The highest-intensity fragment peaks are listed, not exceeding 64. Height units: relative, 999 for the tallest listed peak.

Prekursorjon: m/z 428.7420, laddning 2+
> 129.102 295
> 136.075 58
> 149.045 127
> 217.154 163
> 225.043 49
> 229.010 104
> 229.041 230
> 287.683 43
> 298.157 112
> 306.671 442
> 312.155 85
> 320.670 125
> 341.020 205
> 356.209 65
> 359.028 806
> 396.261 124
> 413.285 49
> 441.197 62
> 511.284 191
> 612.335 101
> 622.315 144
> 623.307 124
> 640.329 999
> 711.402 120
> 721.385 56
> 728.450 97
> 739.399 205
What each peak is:
217.154	y2
312.155	b6-NH3²⁺
320.670	b6²⁺
511.284	b5
612.335	a6
622.315	b6-H2O
623.307	b6-NH3
640.329	b6
711.402	a7
721.385	b7-H2O
739.399	b7
Ranked matches:
1. KDIGPEVV, 90%
Molecular formula: C38H65N9O13
Theoretical neutral mass: 855.4702 Da
Mass error: -0.9 ppm
Bonds covered: 3 of 7
Source protein: Peroxisomal multifunctional enzyme type 2 (HSD17B4, P51659)
Location: 636-643
Species: Homo sapiens
Measured neutral mass: 855.469 Da

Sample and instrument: Sampled organism(s): Homo sapiens. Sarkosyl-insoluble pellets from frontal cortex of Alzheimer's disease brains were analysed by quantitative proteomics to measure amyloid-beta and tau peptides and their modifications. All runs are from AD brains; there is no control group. Sample conditions: material: frontal cortex; clinical group: Alzheimer's disease. The protease here was Lys-N. The measurements used Orbitrap Eclipse as the mass spectrometer and HCD for fragmentation.